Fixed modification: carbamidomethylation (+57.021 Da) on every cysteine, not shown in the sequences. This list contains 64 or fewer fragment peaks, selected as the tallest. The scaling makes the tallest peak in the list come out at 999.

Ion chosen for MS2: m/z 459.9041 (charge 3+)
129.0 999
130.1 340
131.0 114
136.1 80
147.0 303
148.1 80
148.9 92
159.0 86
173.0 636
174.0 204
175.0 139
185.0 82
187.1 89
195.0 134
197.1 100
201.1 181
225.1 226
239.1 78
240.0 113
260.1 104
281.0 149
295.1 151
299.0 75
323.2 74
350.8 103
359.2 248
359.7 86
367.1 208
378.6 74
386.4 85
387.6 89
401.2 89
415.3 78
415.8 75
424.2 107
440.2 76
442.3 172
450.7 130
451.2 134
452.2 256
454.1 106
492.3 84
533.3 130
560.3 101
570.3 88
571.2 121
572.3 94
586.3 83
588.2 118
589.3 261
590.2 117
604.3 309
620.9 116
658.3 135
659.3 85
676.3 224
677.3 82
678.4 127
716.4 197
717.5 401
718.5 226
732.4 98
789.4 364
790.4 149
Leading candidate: HSGIGHGQASSAVR[+14.0157]
How sure: 70%
Peak identities: 789.4 = y8, 604.3 = y6, 589.3 = b6, 452.2 = b5, 359.2 = y3, 225.1 = b2, 295.1 = b6(2+), 790.4 = y8 isotope, 533.3 = y5, 590.2 = b6 isotope, 620.9 = y13(2+), 424.2 = a5, 454.1 = precursor-H2O(3+), 197.1 = a2, 732.4 = y7, 492.3 = y10(2+), 586.3 = y6-H2O or b13-H2O(2+)

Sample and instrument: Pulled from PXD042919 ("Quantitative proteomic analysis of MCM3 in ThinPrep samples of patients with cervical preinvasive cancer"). Sample: Homo sapiens. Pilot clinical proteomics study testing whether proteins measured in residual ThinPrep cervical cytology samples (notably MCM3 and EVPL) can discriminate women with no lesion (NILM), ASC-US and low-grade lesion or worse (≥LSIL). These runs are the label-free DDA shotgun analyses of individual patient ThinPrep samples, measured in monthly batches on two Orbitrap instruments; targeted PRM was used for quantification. Sample conditions: material: cervical cytology cells (ThinPrep liquid-based sample); method: Orbitrap Fusion, DDA. The proteins were cleaved with trypsin. Expect fragment mass errors of up to 0.5 m/z.